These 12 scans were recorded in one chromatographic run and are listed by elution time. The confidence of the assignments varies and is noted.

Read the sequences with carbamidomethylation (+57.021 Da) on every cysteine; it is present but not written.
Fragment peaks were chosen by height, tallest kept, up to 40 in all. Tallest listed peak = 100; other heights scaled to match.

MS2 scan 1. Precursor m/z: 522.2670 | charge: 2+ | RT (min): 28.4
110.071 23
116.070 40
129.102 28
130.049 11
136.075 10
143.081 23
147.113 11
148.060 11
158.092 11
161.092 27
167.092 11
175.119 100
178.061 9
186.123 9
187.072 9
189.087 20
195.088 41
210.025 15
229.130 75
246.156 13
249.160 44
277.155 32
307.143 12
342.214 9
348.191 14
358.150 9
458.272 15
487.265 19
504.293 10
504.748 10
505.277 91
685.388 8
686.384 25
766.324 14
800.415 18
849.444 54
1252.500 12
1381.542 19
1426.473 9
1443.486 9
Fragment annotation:
m/z 147.113: y1 +K
m/z 686.384: y6
m/z 849.444: y7 +Y
m/z 195.088: b2 +GH
m/z 358.150: b3 +Y
m/z 129.102: y1-H2O
m/z 766.324: b7-H2O
m/z 167.092: a2
m/z 110.071: imm H
m/z 136.075: imm Y
Suggested sequence: GHYSHTTLK
How sure: uncertain

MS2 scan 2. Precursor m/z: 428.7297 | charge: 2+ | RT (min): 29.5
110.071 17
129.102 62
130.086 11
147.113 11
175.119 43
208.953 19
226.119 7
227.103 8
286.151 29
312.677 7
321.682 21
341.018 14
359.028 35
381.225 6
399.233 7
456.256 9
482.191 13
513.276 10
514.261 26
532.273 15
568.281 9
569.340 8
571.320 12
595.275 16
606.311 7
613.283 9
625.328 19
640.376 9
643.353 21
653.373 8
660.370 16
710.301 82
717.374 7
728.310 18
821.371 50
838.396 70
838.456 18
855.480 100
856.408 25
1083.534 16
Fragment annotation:
m/z 147.113: y1 +K
m/z 569.340: y5
m/z 640.376: y6 +A
m/z 129.102: y1-H2O
m/z 130.086: y1-NH3
m/z 110.071: imm H
Suggested sequence: DTAHSVVK
How sure: favoured

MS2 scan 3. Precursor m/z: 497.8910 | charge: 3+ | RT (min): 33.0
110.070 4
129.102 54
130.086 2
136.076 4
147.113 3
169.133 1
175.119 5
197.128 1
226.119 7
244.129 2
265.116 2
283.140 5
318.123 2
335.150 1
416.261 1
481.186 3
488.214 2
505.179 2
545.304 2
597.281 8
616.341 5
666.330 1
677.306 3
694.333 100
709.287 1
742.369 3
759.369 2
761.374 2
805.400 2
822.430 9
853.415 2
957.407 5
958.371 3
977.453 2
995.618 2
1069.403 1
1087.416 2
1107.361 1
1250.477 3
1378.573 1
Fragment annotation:
m/z 147.113: y1 +K
m/z 958.371: y8
m/z 1087.416: y9 +E
m/z 1250.477: y10 +Y
m/z 1378.573: y11 +K
m/z 129.102: y1-H2O
m/z 130.086: y1-NH3
m/z 1069.403: y9-H2O
m/z 110.070: imm H
m/z 136.076: imm Y
Suggested sequence: LKYEDDEHDAEK
How sure: probable

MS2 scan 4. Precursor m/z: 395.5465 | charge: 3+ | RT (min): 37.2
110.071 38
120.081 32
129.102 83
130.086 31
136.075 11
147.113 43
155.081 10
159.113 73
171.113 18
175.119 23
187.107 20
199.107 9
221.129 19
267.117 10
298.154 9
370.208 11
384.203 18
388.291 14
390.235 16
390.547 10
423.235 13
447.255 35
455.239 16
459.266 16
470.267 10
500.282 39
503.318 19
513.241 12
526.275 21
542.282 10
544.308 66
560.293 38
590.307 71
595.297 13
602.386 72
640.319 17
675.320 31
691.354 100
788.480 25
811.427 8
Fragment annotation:
m/z 147.113: y1 +K
m/z 390.235: y4 +SGV
m/z 447.255: y5 +G
m/z 544.308: y6 +P
m/z 384.203: b3 +FVH
m/z 455.239: b4 +A
m/z 526.275: b5 +A
m/z 640.319: b6 +N
m/z 129.102: y1-H2O
m/z 130.086: y1-NH3
m/z 187.107: y4-NH3++
m/z 110.071: imm H
m/z 120.081: imm F
Suggested sequence: FVHAANPGSGVK selected as M+1
How sure: secure

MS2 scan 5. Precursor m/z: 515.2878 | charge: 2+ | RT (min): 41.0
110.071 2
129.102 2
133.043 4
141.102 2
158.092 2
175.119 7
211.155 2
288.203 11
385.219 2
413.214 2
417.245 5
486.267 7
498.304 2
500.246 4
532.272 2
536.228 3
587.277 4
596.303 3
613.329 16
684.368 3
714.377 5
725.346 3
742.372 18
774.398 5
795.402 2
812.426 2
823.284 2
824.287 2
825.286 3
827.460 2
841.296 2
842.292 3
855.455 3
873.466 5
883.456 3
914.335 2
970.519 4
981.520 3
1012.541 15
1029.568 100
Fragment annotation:
m/z 175.119: y1 +R
m/z 288.203: y2 +I
m/z 417.245: y3 +E
m/z 532.272: y4 +D
m/z 774.398: y6 +IE
m/z 873.466: y7 +V
m/z 498.304: b4
m/z 613.329: b5 +D
m/z 742.372: b6 +E
m/z 855.455: b7 +I
m/z 158.092: y1-NH3
m/z 596.303: b5-NH3
m/z 725.346: b6-NH3
m/z 714.377: a6
m/z 827.460: a7
m/z 1029.568: p
Suggested sequence: RVIEDEIR
How sure: secure

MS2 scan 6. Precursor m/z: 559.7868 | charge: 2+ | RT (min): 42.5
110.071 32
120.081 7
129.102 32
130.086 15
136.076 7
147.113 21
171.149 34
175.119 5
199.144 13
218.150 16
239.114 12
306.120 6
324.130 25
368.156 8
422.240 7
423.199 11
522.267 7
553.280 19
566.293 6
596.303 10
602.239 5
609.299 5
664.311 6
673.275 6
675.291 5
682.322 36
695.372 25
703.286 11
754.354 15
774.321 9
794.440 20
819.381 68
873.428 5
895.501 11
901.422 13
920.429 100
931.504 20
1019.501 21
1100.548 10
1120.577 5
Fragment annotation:
m/z 147.113: y1 +K
m/z 218.150: y2 +A
m/z 422.240: y4 +GF
m/z 553.280: y5 +M
m/z 682.322: y6 +E
m/z 819.381: y7 +H
m/z 920.429: y8 +T
m/z 1019.501: y9 +V
m/z 199.144: b2 +VV
m/z 566.293: b5 +THE
m/z 754.354: b7 +MG
m/z 901.422: b8 +F
m/z 129.102: y1-H2O
m/z 130.086: y1-NH3
m/z 664.311: y6-H2O
m/z 171.149: a2
m/z 873.428: a8
m/z 239.114: int(TH)
m/z 368.156: int(THE)
m/z 110.071: imm H
m/z 120.081: imm F
Suggested sequence: VVTHEMGFAK
How sure: secure

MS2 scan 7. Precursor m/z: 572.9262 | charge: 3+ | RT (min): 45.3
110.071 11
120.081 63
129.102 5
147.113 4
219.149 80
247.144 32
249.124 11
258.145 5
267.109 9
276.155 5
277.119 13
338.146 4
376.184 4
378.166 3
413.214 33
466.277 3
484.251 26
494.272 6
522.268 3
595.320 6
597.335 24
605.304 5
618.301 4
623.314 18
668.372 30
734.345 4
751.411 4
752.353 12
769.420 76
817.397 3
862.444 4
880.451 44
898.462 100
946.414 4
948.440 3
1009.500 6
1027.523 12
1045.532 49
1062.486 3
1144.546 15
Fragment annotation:
m/z 618.301: y6
m/z 817.397: y8 +AQ
m/z 948.440: y9 +M
m/z 1062.486: y10 +N
m/z 110.071: imm H
Suggested sequence: IMN(+0.98)GTHNMAQGPAMSR
How sure: uncertain

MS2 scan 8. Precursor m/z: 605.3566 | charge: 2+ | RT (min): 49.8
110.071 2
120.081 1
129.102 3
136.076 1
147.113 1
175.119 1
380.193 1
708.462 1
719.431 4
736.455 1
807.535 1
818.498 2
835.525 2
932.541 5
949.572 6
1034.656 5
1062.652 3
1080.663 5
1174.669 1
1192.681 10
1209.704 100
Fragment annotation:
m/z 736.455: b6
m/z 835.525: b7 +V
m/z 949.572: b8 +N
m/z 1062.652: b9 +L
m/z 719.431: b6-NH3
m/z 818.498: b7-NH3
m/z 932.541: b8-NH3
m/z 708.462: a6
m/z 807.535: a7
m/z 1034.656: a9
m/z 1209.704: p
Suggested sequence: NRRPVIVNLE
How sure: probable

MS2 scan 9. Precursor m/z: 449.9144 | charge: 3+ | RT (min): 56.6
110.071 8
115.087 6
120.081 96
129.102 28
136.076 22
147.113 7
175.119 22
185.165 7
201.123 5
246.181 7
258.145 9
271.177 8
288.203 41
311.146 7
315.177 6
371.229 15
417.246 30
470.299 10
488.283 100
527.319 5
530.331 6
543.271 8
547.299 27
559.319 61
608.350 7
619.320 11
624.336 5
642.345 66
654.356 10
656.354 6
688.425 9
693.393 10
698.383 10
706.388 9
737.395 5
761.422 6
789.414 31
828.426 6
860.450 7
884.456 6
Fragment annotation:
m/z 175.119: y1 +R
m/z 288.203: y2 +I
m/z 417.246: y3 +E
m/z 488.283: y4 +A
m/z 559.319: y5 +A
m/z 706.388: y6 +F
m/z 258.145: b2 +KE
m/z 371.229: b3 +L
m/z 470.299: b4 +V
m/z 527.319: b5 +G
m/z 642.345: b6 +D
m/z 789.414: b7 +F
m/z 860.450: b8 +A
m/z 271.177: y2-NH3
m/z 624.336: b6-H2O
m/z 761.422: a7
m/z 120.081: imm F
Suggested sequence: KELVGDFAAEIR
How sure: secure

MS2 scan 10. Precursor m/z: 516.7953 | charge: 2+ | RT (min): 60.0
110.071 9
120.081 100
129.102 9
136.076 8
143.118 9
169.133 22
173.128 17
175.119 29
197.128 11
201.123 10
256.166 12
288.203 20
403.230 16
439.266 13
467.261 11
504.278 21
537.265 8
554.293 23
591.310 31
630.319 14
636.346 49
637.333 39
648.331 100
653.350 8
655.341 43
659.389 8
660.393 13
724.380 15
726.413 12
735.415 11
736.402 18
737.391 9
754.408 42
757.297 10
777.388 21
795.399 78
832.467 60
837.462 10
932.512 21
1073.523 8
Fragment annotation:
m/z 175.119: y1 +R
m/z 636.346: y6
m/z 735.415: y7 +V
m/z 832.467: y8 +P
m/z 201.123: b2 +SL
m/z 173.128: a2
m/z 120.081: imm F
Suggested sequence: SLPVSAFVGR
How sure: favoured

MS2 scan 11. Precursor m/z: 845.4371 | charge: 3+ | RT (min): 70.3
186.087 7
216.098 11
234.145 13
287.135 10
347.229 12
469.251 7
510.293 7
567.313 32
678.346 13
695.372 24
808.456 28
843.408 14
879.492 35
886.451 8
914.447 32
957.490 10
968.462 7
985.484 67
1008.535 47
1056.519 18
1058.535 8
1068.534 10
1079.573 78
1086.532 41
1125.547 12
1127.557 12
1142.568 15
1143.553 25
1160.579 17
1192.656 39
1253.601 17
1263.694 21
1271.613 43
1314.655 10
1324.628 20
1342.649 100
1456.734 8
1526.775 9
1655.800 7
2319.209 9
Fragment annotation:
m/z 234.145: y2 +SK
m/z 347.229: y3 +L
m/z 510.293: y4 +Y
m/z 567.313: y5 +G
m/z 695.372: y6 +Q
m/z 808.456: y7 +I
m/z 879.492: y8 +A
m/z 1008.535: y9 +E
m/z 1079.573: y10 +A
m/z 1192.656: y11 +L
m/z 1263.694: y12 +A
m/z 2319.209: y22
m/z 216.098: b2 +TN
m/z 469.251: b4 +PR
m/z 843.408: b7 +PYN
m/z 914.447: b8 +A
m/z 985.484: b9 +A
m/z 1086.532: b10 +T
m/z 1143.553: b11 +G
m/z 1271.613: b12 +Q
m/z 1342.649: b13 +A
m/z 1526.775: b15 +LA
m/z 1655.800: b16 +E
m/z 678.346: y6-NH3
m/z 968.462: b9-NH3
m/z 1125.547: b11-H2O
m/z 1253.601: b12-H2O
m/z 1324.628: b13-H2O
m/z 1142.568: b22-NH3++
m/z 886.451: a8
m/z 957.490: a9
m/z 1058.535: a10
m/z 1314.655: a13
m/z 186.087: int(NA)
m/z 287.135: int(TGQ)
Suggested sequence: TNPRPYNAATGQALAEAIQGYLSK
How sure: secure

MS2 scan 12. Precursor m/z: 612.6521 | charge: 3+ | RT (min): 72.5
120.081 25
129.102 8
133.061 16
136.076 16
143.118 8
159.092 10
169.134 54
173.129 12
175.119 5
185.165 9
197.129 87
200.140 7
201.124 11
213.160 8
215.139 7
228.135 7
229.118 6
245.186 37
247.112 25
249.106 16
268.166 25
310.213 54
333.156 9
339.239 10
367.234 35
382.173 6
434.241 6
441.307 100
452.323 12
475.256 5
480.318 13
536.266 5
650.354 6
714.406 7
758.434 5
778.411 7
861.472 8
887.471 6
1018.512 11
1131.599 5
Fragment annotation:
m/z 268.166: y4++
m/z 650.354: y5 +D
m/z 778.411: y6 +Q
m/z 475.256: b4
m/z 129.102: y1-H2O
m/z 1018.512: y8-NH3
m/z 120.081: imm F
m/z 136.076: imm Y
m/z 159.092: imm W
Suggested sequence: TPYIPEVAWQDLQFK selected as M+1
How sure: favoured

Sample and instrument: Cell-free extracts and soluble and membrane fractions from cultures grown on H2 with tetrachloroethene were analysed by discovery shotgun proteomics. These runs guided peptide selection for a targeted, heavy-peptide quantification. Digestion was done with trypsin. Recorded on Orbitrap Exploris 480.